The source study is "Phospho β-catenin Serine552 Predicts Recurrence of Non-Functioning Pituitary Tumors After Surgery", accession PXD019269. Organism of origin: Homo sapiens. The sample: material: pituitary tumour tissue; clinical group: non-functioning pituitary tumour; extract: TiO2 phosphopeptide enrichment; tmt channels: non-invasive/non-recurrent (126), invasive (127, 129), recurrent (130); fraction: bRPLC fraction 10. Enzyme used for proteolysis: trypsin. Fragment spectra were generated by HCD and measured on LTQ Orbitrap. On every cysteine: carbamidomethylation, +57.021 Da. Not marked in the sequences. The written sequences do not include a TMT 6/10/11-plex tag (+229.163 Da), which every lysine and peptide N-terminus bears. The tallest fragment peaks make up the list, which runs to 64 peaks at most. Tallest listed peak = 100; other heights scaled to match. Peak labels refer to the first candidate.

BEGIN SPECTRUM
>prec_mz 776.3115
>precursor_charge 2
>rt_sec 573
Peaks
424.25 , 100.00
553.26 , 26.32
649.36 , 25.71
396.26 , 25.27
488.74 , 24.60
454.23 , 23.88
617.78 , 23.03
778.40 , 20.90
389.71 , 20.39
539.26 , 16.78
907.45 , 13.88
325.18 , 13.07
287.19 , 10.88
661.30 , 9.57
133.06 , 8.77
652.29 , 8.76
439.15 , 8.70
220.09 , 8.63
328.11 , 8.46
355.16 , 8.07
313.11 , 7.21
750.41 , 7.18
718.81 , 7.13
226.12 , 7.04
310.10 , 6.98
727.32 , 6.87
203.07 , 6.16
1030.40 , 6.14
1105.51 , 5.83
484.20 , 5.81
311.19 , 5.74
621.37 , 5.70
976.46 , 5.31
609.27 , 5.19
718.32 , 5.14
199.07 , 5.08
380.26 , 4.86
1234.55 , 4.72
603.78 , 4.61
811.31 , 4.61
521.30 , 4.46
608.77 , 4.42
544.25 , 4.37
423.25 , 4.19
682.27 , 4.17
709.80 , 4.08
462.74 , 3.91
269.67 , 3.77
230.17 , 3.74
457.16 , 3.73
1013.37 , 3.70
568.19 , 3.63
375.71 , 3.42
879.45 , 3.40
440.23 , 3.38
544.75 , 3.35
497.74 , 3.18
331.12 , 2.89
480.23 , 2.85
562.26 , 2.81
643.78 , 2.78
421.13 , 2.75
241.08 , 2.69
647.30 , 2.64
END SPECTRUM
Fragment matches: 133.06 (y1 +N); 220.09 (y2 +S); 287.19 (b1 +G); 424.25 (b2 +H); 521.30 (b3 +P); 649.36 (b4 +Q); 778.40 (b5 +E); 389.71 (b5(2+)); 907.45 (b6 +E); 454.23 (b6(2+)); 203.07 (y2-NH3); 331.12 (y3-H2O); 1030.40 (y9-H3PO4); 976.46 (b7-H3PO4); 488.74 (b7-H3PO4(2+)); 1105.51 (b8-H3PO4); 553.26 (b8-H3PO4(2+)); 1234.55 (b9-H3PO4); 617.78 (b9-H3PO4(2+)); 661.30 (b10-H3PO4(2+)); 396.26 (a2); 621.37 (a4); 750.41 (a5); 879.45 (a6); 727.32 (precursor-H3PO4(2+)); 226.12 (int PQ); 355.16 (int PQE); 484.20 (int PQEE); 230.17 (cleaved tag)
Top candidate: GHPQEES(+79.97)EESN
Certainty: near certain, 99%
Modifications: phosphorylation on S7
Formula: C56[13C]4H92N16[15N]O29P
Theoretical neutral mass: 1550.6089 Da
Precursor mass error: -0.3 ppm
Protein: Secretogranin-1 (CHGB, P05060)
Residues: 305-315
Peptide ends: one end was not made by the enzyme